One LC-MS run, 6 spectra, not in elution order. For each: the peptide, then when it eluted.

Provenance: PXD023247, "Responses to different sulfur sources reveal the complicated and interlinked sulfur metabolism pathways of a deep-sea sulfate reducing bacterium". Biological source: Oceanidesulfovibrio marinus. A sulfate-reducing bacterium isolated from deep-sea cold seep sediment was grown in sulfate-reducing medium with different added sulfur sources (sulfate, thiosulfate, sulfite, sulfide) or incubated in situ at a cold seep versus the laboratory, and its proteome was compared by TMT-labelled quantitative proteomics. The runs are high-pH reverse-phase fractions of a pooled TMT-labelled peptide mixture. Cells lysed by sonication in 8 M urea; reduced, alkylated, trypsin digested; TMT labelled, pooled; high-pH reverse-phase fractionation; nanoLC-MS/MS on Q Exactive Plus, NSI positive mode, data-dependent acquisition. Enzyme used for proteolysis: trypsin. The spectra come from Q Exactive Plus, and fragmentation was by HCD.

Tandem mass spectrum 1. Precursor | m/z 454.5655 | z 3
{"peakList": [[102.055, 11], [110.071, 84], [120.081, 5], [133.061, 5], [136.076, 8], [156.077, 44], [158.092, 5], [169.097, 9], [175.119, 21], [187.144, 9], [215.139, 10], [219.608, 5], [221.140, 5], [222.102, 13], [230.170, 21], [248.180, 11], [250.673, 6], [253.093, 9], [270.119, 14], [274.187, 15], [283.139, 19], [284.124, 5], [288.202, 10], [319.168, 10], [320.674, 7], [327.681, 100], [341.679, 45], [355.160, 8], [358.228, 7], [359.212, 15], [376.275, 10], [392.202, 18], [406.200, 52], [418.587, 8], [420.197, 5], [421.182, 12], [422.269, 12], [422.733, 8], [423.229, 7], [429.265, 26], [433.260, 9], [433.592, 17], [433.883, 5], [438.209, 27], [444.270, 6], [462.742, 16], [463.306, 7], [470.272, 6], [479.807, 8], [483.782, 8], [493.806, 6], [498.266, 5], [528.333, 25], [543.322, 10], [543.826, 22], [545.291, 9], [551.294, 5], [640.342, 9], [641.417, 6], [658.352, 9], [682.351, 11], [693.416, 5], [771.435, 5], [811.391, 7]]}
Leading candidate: (+229.16)-EWHELPANH
Reliability: almost certain
Annotation: 102.055 imm E, 110.071 imm H, 156.077 y1, 219.608 y4++, 230.170 whole tag, 253.093 y2-NH3, 270.119 y2, 283.139 int. PAN, 341.679 b3++, 359.212 b1, 406.200 b4++, 420.197 y4-H2O, 421.182 y4-NH3, 438.209 y4, 462.742 b5++, 545.291 b2, 551.294 y5, 682.351 b3, 811.391 b4
tR = 19.4 min

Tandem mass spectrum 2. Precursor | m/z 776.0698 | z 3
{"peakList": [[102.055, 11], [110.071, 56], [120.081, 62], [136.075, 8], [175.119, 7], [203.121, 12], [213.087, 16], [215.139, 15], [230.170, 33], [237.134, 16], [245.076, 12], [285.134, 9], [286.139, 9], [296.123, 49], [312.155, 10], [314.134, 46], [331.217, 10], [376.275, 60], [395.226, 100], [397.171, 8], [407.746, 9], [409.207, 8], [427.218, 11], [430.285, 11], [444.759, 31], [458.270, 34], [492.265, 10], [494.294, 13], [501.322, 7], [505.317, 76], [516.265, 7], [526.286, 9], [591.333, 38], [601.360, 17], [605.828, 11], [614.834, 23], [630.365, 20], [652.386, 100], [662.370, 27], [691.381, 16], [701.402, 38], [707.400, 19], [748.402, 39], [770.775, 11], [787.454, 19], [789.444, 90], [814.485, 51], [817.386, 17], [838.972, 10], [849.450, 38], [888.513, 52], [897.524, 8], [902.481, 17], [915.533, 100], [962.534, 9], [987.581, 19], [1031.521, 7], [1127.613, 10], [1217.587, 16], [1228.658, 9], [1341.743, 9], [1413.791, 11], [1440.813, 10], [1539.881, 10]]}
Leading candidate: (+229.16)-FDVPVDEEGFITGGEEK(+229.16)
Reliability: almost certain
Annotation: 102.055 imm E, 120.081 imm F, 230.170 whole tag, 312.155 int. DVP, 376.275 y1, 492.265 b2, 505.317 y2, 591.333 b3, 691.381 y4, 748.402 y5, 787.454 b5, 849.450 y6, 902.481 b6, 962.534 y7, 1031.521 b7, 1217.587 b9
tR = 48.6 min

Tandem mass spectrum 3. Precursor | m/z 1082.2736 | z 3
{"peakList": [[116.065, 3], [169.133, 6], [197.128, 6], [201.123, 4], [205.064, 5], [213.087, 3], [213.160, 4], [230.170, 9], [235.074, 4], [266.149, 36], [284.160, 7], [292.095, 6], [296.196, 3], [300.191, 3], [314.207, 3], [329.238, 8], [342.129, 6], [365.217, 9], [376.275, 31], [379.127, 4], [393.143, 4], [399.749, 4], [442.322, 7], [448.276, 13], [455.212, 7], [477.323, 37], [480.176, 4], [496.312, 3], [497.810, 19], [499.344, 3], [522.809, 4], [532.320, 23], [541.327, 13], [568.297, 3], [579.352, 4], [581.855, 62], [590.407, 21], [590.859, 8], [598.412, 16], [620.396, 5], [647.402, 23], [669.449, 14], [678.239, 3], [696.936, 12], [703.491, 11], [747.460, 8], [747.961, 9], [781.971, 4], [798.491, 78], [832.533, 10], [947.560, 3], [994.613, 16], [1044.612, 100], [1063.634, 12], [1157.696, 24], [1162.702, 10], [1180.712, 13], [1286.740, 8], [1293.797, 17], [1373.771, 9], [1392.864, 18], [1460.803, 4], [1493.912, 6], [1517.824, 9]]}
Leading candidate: (+229.16)-VIGVAEPVSVLVTSM(+15.99)GSSELPDELLTK(+229.16)
Reliability: almost certain
Annotation: 169.133 int. PV-CO, 197.128 int. PV, 201.123 int. VT, 205.064 int. M(+15.99)G, 213.087 int. PD, 213.160 int. VL, 230.170 whole tag, 235.074 int. SM(+15.99), 266.149 int. PVS-H2O, 284.160 int. PVS, 292.095 int. SM(+15.99)G, 296.196 int. LVT-H2O, 300.191 int. SVL, 314.207 int. LVT, 329.238 b1, 342.129 int. PDE, 376.275 y1, 379.127 int. SM(+15.99)GS, 393.143 int. TSM(+15.99)G, 442.322 b2, 455.212 int. ELPD, 477.323 y2, 496.312 int. PVSVL, 499.344 b3, 522.809 y7++, 568.297 int. PDELL, 579.352 y8++, 590.407 y3, 598.412 b4, 669.449 b5, 703.491 y4, 798.491 b6, 832.533 y5, 947.560 y6, 994.613 b8, 1044.612 y7, 1063.634 b9-H2O, 1157.696 y8, 1162.702 b10-H2O, 1180.712 b10, 1286.740 y9, 1293.797 b11, 1373.771 y10, 1392.864 b12, 1460.803 y11, 1493.912 b13, 1517.824 y12
tR = 57.0 min

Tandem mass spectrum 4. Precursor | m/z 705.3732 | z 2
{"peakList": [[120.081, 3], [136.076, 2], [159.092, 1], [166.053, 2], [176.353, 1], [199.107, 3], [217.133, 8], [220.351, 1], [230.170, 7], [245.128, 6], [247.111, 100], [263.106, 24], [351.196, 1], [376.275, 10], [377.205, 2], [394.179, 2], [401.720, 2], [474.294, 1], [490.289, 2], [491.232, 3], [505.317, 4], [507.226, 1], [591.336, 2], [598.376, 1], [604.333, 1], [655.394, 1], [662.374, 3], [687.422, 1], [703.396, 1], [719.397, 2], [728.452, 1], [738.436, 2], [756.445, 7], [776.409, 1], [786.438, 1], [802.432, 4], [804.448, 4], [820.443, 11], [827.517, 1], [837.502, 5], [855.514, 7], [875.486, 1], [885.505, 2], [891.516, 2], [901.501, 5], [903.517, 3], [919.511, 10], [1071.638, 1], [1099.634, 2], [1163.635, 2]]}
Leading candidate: (+229.16)-M(+15.99)ITAGTVPFPM
Reliability: almost certain
Annotation: 120.081 imm F, 217.133 int. PF-CO, 230.170 whole tag, 245.128 int. PF, 247.111 y2, 377.205 b1, 394.179 y3, 490.289 b2, 491.232 y4, 591.336 b3, 598.376 b4-CH4SO, 655.394 b5-CH4SO, 662.374 b4, 719.397 b5, 756.445 b6-CH4SO, 802.432 b6-H2O, 820.443 b6, 855.514 b7-CH4SO, 891.516 a7, 901.501 b7-H2O, 919.511 b7, 1099.634 b9-CH4SO, 1163.635 b9
tR = 54.8 min

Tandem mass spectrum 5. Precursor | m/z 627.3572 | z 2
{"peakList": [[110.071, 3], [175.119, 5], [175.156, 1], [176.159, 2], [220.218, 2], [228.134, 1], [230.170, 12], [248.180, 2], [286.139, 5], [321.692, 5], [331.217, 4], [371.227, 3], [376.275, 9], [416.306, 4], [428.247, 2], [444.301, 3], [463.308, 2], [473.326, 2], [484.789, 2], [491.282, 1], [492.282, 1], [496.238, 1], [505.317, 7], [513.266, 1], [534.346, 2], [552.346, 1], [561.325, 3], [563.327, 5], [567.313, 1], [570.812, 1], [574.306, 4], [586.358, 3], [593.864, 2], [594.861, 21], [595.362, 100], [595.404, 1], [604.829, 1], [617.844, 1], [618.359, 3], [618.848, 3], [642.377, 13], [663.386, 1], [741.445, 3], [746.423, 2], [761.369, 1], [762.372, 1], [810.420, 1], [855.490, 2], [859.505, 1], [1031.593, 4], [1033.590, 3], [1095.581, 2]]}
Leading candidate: LGDLNVHEK(+229.16)
Reliability: almost certain
Annotation: 110.071 imm H, 230.170 whole tag, 286.139 b3, 371.227 y4++, 376.275 y1, 428.247 y5++, 484.789 y6++, 496.238 b5-NH3, 505.317 y2, 513.266 b5, 570.812 y8++, 618.848 precursor-NH3++, 642.377 y3, 741.445 y4, 855.490 y5
tR = 16.8 min

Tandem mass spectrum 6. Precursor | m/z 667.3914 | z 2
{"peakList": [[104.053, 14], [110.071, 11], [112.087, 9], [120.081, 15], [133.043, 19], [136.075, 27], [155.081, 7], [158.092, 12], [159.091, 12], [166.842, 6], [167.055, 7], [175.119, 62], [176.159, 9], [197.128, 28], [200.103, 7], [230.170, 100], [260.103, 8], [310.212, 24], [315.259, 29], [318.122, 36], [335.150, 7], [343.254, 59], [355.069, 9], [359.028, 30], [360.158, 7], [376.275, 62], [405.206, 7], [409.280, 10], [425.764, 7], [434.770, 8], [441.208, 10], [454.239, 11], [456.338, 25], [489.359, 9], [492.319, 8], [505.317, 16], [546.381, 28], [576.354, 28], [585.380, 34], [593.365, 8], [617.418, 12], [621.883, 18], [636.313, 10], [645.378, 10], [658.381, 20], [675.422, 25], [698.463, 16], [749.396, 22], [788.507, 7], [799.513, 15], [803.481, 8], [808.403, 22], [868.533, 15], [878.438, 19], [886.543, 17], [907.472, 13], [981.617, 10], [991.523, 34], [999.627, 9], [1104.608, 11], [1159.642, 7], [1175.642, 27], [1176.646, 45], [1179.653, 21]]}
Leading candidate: (+229.16)-LLELTSLC(+57.02)R
Reliability: almost certain
Annotation: 112.087 imm R-NH3, 133.043 imm C(cam), 158.092 y1-NH3, 175.119 y1, 230.170 whole tag, 315.259 a1, 318.122 y2-NH3, 335.150 y2, 343.254 b1, 456.338 b2, 585.380 b3, 636.313 y5, 658.381 precursor-H2O++, 698.463 b4, 749.396 y6, 799.513 b5, 868.533 b6-H2O, 878.438 y7, 886.543 b6, 981.617 b7-H2O, 991.523 y8, 999.627 b7
tR = 46.9 min